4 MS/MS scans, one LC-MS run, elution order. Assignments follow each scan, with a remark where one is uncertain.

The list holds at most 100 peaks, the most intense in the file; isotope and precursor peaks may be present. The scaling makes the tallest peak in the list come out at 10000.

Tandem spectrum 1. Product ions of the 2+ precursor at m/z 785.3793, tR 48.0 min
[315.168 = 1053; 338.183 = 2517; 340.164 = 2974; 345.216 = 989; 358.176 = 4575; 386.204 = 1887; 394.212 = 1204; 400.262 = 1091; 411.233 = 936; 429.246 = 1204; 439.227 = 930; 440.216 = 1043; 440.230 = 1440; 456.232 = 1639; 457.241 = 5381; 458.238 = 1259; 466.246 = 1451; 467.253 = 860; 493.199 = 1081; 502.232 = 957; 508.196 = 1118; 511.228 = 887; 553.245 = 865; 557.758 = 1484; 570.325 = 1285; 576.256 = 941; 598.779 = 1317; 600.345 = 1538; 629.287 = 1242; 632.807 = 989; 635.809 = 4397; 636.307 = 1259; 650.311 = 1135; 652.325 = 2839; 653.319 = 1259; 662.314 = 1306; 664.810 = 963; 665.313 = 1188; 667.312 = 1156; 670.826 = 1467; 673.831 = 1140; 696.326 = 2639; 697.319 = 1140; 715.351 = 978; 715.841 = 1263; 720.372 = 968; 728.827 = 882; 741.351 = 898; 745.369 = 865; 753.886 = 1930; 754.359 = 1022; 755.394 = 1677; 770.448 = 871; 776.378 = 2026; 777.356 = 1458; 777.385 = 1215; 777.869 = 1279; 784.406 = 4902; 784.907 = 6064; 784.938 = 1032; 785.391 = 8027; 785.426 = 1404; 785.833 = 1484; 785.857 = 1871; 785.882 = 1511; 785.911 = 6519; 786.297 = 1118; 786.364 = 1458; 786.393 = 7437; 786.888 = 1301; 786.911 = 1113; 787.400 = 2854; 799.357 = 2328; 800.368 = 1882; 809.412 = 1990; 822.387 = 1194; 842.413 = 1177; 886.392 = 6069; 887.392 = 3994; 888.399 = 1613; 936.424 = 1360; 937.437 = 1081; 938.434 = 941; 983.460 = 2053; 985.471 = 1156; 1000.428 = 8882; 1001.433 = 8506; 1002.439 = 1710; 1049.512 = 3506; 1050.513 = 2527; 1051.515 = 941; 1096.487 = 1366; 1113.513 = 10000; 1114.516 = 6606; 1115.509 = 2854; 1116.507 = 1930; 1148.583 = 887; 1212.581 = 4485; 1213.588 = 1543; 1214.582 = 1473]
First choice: AASQVLNSM(+15.99)WQYR
Confidence: 0.99
Explained intensity: 47%
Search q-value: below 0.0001
Ion assignments: 1113.513 is y8 | 1000.428 is y7 | 1001.433 is y7 iso1 | 1114.516 is y8 iso1 | 886.392 is y6 | 457.241 is b5 | 358.176 is b4 | 1212.581 is y9 | 887.392 is y6 iso1 | 1049.512 is y8-64 | 340.164 is b4-18 | 652.325 is y4 | 1050.513 is y8-64 iso1 | 338.183 is y2 | 799.357 is y5 | 776.378 is parent-18^2+ | 386.204 is int. ASQV | 800.368 is y5 iso1 | 1002.439 is y7 iso2 | 888.399 is y6 iso2 | 1213.588 is y9 iso1 | 1214.582 is y9 iso2 | 670.826 is y10^2+ | 466.246 is y3 | 1096.487 is y8-17 | 662.314 is y10-17^2+ | 570.325 is b6 | 429.246 is a5 | 822.387 is y6-64 | 315.168 is int. SQV | 440.216 is b5-17 | 1051.515 is y8-64 iso2 | 439.227 is b5-18 | 741.351 is y12-17^2+ | 1148.583 is y9-64 | 467.253 is y3 iso1

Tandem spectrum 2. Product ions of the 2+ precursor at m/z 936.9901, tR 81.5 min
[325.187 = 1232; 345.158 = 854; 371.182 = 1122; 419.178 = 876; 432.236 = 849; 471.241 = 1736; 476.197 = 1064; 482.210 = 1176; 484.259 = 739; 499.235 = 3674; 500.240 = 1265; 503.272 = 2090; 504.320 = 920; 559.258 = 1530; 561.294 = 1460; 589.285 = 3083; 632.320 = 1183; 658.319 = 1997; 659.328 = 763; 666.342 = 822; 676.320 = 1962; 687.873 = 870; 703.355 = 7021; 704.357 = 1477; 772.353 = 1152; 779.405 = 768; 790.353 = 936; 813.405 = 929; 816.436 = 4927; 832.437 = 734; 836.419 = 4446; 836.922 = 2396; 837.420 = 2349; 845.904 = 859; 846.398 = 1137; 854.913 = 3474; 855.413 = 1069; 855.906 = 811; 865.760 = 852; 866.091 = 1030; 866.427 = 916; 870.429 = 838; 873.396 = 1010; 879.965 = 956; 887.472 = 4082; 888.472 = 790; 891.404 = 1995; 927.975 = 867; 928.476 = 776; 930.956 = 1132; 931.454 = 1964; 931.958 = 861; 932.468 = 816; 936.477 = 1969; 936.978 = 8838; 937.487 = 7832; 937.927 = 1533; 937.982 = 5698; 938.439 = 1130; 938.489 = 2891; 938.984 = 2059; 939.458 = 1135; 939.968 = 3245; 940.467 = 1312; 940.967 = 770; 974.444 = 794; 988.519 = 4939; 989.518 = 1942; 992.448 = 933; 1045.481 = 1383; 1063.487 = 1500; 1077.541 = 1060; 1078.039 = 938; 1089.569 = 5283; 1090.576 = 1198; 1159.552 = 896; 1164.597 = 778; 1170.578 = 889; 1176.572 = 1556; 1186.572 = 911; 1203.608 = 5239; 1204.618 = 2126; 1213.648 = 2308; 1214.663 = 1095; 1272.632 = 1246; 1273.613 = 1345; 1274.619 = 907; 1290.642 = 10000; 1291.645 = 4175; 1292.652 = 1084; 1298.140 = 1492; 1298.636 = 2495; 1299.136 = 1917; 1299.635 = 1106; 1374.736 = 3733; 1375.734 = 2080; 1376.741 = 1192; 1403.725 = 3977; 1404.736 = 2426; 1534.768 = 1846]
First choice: NPLC(+71.04)PLGQTVQSELFR
Confidence: 0.90
Explained intensity: 15%
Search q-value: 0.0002
Ion assignments: 1089.569 is y9-18 | 1374.736 is y12 | 499.235 is b4 | 1375.734 is y12 iso1 | 1534.768 is b14-17 | 471.241 is a4 | 500.240 is b4 iso1 | 325.187 is b3 | 1090.576 is y9-18 iso1 | 1376.741 is y12 iso2 | 482.210 is b4-17 | 1077.541 is b10-17 | 879.965 is y15^2+ | 687.873 is y12^2+ | 927.975 is parent-18^2+ | 1164.597 is y10 | 928.476 is parent-18^2+ iso1 | 779.405 is y6

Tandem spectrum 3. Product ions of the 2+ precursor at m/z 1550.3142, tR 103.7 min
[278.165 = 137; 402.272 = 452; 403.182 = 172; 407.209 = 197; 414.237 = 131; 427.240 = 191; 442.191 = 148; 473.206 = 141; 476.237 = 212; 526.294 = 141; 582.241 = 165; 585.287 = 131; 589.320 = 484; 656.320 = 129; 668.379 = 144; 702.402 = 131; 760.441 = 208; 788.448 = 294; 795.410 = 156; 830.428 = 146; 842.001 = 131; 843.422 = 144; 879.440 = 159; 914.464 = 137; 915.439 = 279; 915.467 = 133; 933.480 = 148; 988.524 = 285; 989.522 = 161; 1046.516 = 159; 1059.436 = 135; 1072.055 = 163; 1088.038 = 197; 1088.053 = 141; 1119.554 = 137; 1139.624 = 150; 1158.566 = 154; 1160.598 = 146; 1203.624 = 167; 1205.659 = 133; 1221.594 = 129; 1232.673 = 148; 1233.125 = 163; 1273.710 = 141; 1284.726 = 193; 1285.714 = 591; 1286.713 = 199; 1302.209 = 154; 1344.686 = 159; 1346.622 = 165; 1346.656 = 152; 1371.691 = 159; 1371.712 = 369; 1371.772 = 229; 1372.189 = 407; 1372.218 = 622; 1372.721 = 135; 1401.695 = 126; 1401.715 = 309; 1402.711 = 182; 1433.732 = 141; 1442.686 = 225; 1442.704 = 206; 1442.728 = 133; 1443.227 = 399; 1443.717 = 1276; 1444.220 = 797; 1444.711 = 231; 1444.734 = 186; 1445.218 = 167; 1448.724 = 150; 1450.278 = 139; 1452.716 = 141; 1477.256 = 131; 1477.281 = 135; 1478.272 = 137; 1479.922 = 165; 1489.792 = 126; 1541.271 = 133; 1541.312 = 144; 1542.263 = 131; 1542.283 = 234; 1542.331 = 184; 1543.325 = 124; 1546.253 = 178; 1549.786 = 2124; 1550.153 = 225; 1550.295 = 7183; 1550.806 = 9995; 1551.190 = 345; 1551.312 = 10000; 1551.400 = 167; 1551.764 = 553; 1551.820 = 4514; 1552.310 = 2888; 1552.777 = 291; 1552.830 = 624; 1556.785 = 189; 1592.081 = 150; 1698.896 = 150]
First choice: LSNVSSSGSINLLESPQLATLAEDVTAALAK
Confidence: 0.90
Explained intensity: 5%
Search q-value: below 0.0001
Ion assignments: 402.272 is y4 | 1401.715 is b14 | 788.448 is y8 | 988.524 is y10 | 915.439 is b10-17 | 1402.711 is b14 iso1 | 989.522 is y10 iso1 | 1046.516 is b11 | 1698.896 is y17 | 1541.312 is parent-18^2+ | 1273.710 is y13 | 1450.278 is y29^2+ | 914.464 is b10-18 | 915.467 is b10-18 iso1 | 414.237 is b4
Likely interfering peptide: TIPGDTAWLLYDTYGFPVDLTGLIAEEK (2+), giving 476.237 is y4 | 585.287 is b6 | 589.320 is y5 | 702.402 is y6

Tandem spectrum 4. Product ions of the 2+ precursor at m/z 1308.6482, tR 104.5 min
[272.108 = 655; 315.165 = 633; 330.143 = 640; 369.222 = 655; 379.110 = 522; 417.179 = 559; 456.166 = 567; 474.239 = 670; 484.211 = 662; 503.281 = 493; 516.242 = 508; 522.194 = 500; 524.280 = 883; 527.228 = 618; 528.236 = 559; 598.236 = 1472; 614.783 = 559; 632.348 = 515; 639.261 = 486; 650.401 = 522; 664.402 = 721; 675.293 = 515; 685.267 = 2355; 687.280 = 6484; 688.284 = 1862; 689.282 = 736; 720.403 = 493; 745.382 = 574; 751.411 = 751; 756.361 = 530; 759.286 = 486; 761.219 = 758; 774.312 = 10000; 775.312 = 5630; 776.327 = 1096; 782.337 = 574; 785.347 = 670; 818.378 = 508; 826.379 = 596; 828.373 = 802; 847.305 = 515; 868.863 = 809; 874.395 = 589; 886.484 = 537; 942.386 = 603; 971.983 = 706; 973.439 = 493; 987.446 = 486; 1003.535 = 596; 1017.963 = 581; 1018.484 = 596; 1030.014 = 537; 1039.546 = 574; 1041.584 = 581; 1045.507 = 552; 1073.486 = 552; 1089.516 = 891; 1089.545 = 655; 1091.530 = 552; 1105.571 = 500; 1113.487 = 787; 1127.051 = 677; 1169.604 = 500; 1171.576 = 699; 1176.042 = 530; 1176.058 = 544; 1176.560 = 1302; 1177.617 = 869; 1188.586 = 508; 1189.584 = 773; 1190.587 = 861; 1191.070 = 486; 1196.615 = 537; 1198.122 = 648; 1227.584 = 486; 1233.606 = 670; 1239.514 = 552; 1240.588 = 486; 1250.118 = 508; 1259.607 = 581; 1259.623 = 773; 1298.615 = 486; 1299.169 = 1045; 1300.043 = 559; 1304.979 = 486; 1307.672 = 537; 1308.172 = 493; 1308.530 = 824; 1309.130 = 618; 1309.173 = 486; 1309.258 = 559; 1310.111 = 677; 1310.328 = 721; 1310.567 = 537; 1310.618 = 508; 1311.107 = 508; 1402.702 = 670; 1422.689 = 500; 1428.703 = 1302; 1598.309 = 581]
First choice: QQFTDDQLLVLTDLLVSPC(+71.04)YYA
Confidence: 0.60
Ion assignments: 774.312 is y6 | 687.280 is y5 | 775.312 is y6 iso1 | 688.284 is y5 iso1 | 1428.703 is y12 | 1089.516 is b9 | 689.282 is y5 iso2 | 1402.702 is b12 | 1188.586 is b10

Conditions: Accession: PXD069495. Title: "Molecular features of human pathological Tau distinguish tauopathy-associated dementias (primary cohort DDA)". Sample: Homo sapiens. Sample conditions: material: cerebral cortex; clinical group: chronic traumatic encephalopathy; extract: sarkosyl-insoluble fraction. Protease: trypsin. Analysis was carried out on timsTOF Pro.